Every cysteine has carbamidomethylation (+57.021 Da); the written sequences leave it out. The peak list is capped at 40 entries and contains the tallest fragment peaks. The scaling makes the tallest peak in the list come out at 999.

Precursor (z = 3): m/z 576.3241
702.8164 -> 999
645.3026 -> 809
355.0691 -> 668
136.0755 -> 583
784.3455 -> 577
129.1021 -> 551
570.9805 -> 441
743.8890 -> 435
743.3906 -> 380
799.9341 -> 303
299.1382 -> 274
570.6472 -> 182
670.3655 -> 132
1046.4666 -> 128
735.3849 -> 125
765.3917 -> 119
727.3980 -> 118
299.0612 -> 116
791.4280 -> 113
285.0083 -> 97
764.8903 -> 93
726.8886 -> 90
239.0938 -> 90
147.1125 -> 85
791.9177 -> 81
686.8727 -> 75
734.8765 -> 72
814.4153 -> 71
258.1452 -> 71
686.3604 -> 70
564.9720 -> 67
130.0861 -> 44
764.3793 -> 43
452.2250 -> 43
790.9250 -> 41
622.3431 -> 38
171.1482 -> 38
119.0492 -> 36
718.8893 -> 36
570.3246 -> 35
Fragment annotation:
147.1125  y(1)
686.3604  y(12)^2+
743.3906  y(13)^2+
799.9341  y(14)^2+
570.3246  b(10)^2+
726.8886  b(13)^2+
790.9250  b(14)^2+
129.1021  y(1)-H2O
130.0861  y(1)-NH3
258.1452  y(2)-NH3
734.8765  y(13)-NH3^2+
791.4280  y(14)-NH3^2+
570.6472  prec-NH3^3+
735.3849  y(13)-NH3^2+ isotope
743.8890  y(13)^2+ isotope
Call: KLNENAISRLQANQK, probability 0.90
Mods: none
Monoisotopic mass: 1725.9486 Da
Precursor error: +1.1 ppm
Explained intensity: 31%
Organism: Homo sapiens
Order not fixed by the main ion series: E4-L10, Q11-N13

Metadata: Sample: Homo sapiens. Fragmentation was done with HCD.